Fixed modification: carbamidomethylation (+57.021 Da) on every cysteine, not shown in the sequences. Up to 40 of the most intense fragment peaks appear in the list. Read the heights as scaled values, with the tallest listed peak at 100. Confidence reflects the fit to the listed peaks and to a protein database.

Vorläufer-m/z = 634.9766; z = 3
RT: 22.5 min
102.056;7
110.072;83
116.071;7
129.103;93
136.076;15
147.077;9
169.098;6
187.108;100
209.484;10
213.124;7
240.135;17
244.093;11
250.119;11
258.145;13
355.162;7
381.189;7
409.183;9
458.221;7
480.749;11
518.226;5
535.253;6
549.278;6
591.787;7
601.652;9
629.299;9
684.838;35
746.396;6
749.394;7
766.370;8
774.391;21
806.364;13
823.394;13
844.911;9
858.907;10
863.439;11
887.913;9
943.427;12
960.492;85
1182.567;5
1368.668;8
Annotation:
102.056,Imm-E
110.072,Imm-H
136.076,Imm-Y
169.098,y2-H2O
187.108,y2
240.135,b2-H2O
244.093,internal EN
258.145,b2
355.162,b3-NH3
409.183,internal PSSH
480.749,y9^2+
518.226,b4-NH3
535.253,b4
549.278,y10^2+
629.299,precursor-NH3^3+
684.838,y13^2+
749.394,y7
766.370,y14^2+
806.364,b7
823.394,b14^2+
858.907,b15^2+
863.439,y8
887.913,y16^2+
943.427,b8
960.492,y9
1368.668,y13
Call: KENYPSSHPNSRFTAPA
Reliability: confident
Other possibilities: none
Modified residues: none | Molecular formula: C83H123N25O27 | Matched intensity: 71% | Cleavages seen: 10 of 16 | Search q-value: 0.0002 | Stretches of unproven order: P5-S7, S11-T14, P16-A17

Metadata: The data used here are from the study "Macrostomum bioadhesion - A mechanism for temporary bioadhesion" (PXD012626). Derived from Macrostomum lignano. Sample details: strain: DV1; material: tail tissue; extract: deglycosylated. Protease: Lys-N. The measurements used Q Exactive as the mass spectrometer and HCD for fragmentation.